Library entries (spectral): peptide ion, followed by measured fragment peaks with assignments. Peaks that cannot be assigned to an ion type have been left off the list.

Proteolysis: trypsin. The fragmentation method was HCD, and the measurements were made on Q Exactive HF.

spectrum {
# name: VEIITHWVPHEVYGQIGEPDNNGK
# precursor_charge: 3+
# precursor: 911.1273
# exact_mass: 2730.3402
m/z 201.1241 intensiteit 20 a2
m/z 204.1350 intensiteit 9 y2
m/z 207.1246 intensiteit 7 internal PH-CO
m/z 215.1400 intensiteit 6 internal IT
m/z 229.1191 intensiteit 58 b2
m/z 235.1198 intensiteit 30 internal PH
m/z 239.1145 intensiteit 9 internal TH
m/z 318.1782 intensiteit 9 y3
m/z 324.1467 intensiteit 7 internal HW
m/z 342.2035 intensiteit 32 b3
m/z 349.1516 intensiteit 6 internal YGQ
m/z 364.1628 intensiteit 22 internal PHE
m/z 415.1950 intensiteit 6 y4-NH3
m/z 423.2150 intensiteit 6 internal HWV
m/z 425.1945 intensiteit 10 internal THW
m/z 432.2217 intensiteit 22 y4
m/z 441.1746 intensiteit 6 internal PDNN
m/z 463.2315 intensiteit 16 internal VPHE
m/z 524.2635 intensiteit 9 internal THWV
m/z 606.8317 intensiteit 30 b10 2+
m/z 626.2927 intensiteit 15 y6-H2O
m/z 627.2756 intensiteit 26 y6-NH3
m/z 644.3016 intensiteit 100 y6
m/z 665.4001 intensiteit 5 a6
m/z 671.3531 intensiteit 61 b11 2+
m/z 675.3851 intensiteit 9 b6-H2O
m/z 693.3962 intensiteit 12 b6
m/z 720.8876 intensiteit 29 b12 2+
m/z 755.3350 intensiteit 5 y7-H2O
m/z 773.3427 intensiteit 7 y7
m/z 802.4205 intensiteit 8 b13 2+
m/z 813.3390 intensiteit 7 y8-NH3
m/z 830.3660 intensiteit 63 y8
m/z 830.9297 intensiteit 6 b14 2+
m/z 851.4811 intensiteit 7 a7
m/z 877.4122 intensiteit 14 y16 2+
m/z 879.4761 intensiteit 32 b7
m/z 894.9601 intensiteit 14 b15 2+
m/z 943.4495 intensiteit 27 y9
m/z 978.5436 intensiteit 68 b8
m/z 1054.4862 intensiteit 7 y10-NH3
m/z 1075.5972 intensiteit 8 b9
m/z 1110.5249 intensiteit 13 y11-H2O
m/z 1128.5310 intensiteit 30 y11
m/z 1212.6586 intensiteit 7 b10
m/z 1274.5720 intensiteit 6 y12-NH3
m/z 1291.5948 intensiteit 28 y12
m/z 1390.6661 intensiteit 12 y13
m/z 1519.7063 intensiteit 8 y14
m/z 1753.8218 intensiteit 13 y16
}
Confidence: confident

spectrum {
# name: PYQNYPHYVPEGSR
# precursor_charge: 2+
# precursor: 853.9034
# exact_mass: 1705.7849
m/z 136.0762 intensiteit 9 imm(Y)
m/z 175.1195 intensiteit 6 y1
m/z 233.1292 intensiteit 18 a2
m/z 235.1197 intensiteit 6 internal PH
m/z 243.1097 intensiteit 6 internal QN
m/z 261.1241 intensiteit 14 b2
m/z 292.1296 intensiteit 6 internal YQ
m/z 319.1733 intensiteit 15 y3
m/z 326.1718 intensiteit 7 internal VPE
m/z 361.1882 intensiteit 2 a3
m/z 389.1830 intensiteit 19 b3
m/z 398.1832 intensiteit 3 internal YPH
m/z 406.1734 intensiteit 7 internal YQN
m/z 472.7341 intensiteit 5 y8 2+
m/z 475.2311 intensiteit 4 a4
m/z 486.1999 intensiteit 4 b4-NH3
m/z 497.2514 intensiteit 4 internal PHYV
m/z 503.2263 intensiteit 17 b4
m/z 521.2609 intensiteit 6 y9 2+
m/z 528.2430 intensiteit 4 y5-NH3
m/z 545.2693 intensiteit 47 y5
m/z 638.2949 intensiteit 12 a5
m/z 644.3378 intensiteit 17 y6
m/z 649.2626 intensiteit 3 b5-NH3
m/z 666.2902 intensiteit 12 b5
m/z 714.8385 intensiteit 4 y12-H2O 2+
m/z 715.3320 intensiteit 10 y12-NH3 2+
m/z 723.8442 intensiteit 3 y12 2+
m/z 805.3739 intensiteit 6 y13 2+
m/z 807.4019 intensiteit 19 y7
m/z 845.3872 intensiteit 5 p-NH3 2+
m/z 883.3772 intensiteit 2 b7-NH3
m/z 900.3997 intensiteit 4 b7
m/z 944.4597 intensiteit 11 y8
m/z 1023.5070 intensiteit 2 y9-H2O
m/z 1024.4905 intensiteit 3 y9-NH3
m/z 1035.4730 intensiteit 4 a8
m/z 1041.5134 intensiteit 100 y9
m/z 1046.4379 intensiteit 2 b8-NH3
m/z 1063.4625 intensiteit 7 b8
m/z 1162.5337 intensiteit 8 b9
m/z 1204.5774 intensiteit 13 y10
m/z 1318.6212 intensiteit 13 y11
m/z 1429.6545 intensiteit 2 y12-NH3
m/z 1446.6766 intensiteit 4 y12
}
Confidence: confident

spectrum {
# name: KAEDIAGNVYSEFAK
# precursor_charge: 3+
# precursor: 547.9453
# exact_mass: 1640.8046
m/z 120.0813 intensiteit 39 imm(F)
m/z 129.1028 intensiteit 56 y1-H2O
m/z 130.0868 intensiteit 22 y1-NH3
m/z 136.0762 intensiteit 100 imm(Y)
m/z 147.1132 intensiteit 39 y1
m/z 172.0721 intensiteit 17 internal GN
m/z 200.1398 intensiteit 9 b2
m/z 201.1241 intensiteit 11 y2-NH3
m/z 217.0826 intensiteit 17 internal SE
m/z 218.1506 intensiteit 33 y2
m/z 229.1191 intensiteit 10 internal DI
m/z 243.1093 intensiteit 8 internal AGN
m/z 329.1819 intensiteit 8 b3
m/z 362.1357 intensiteit 13 internal YSE-H2O
m/z 364.1511 intensiteit 19 internal SEF
m/z 365.2193 intensiteit 35 y3
m/z 380.1463 intensiteit 9 internal YSE
m/z 426.1998 intensiteit 12 b4-H2O
m/z 435.1890 intensiteit 8 internal SEFA
m/z 444.2104 intensiteit 23 b4
m/z 494.2627 intensiteit 10 y4
m/z 529.2997 intensiteit 8 a5
m/z 539.2847 intensiteit 7 b5-H2O
m/z 557.2949 intensiteit 46 b5
m/z 581.2943 intensiteit 77 y5
m/z 600.3364 intensiteit 20 a6
m/z 628.3317 intensiteit 29 b6
m/z 685.3520 intensiteit 22 b7
m/z 744.3582 intensiteit 97 y6
m/z 782.3699 intensiteit 21 b8-NH3
m/z 799.3961 intensiteit 48 b8
m/z 843.4276 intensiteit 12 y7
m/z 898.4653 intensiteit 9 b9
}
Confidence: confident

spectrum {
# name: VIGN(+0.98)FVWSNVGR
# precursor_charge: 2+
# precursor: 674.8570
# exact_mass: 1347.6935
m/z 120.0813 intensiteit 84 imm(F)
m/z 143.1182 intensiteit 12 internal IG-CO
m/z 159.0922 intensiteit 13 imm(W)
m/z 171.1134 intensiteit 12 internal IG
m/z 175.1195 intensiteit 39 y1
m/z 185.1654 intensiteit 100 a2
m/z 213.1604 intensiteit 39 b2
m/z 232.1410 intensiteit 12 y2
m/z 235.1087 intensiteit 15 internal N(+0.98)F-CO
m/z 263.1033 intensiteit 11 internal N(+0.98)F
m/z 270.1819 intensiteit 8 b3
m/z 320.1251 intensiteit 10 internal GN(+0.98)F
m/z 445.2534 intensiteit 8 y4
m/z 718.3649 intensiteit 87 y6
m/z 817.4334 intensiteit 55 b7
m/z 964.5029 intensiteit 31 y8
m/z 1079.5284 intensiteit 12 y9
m/z 1136.5529 intensiteit 74 y10
}
Confidence: confident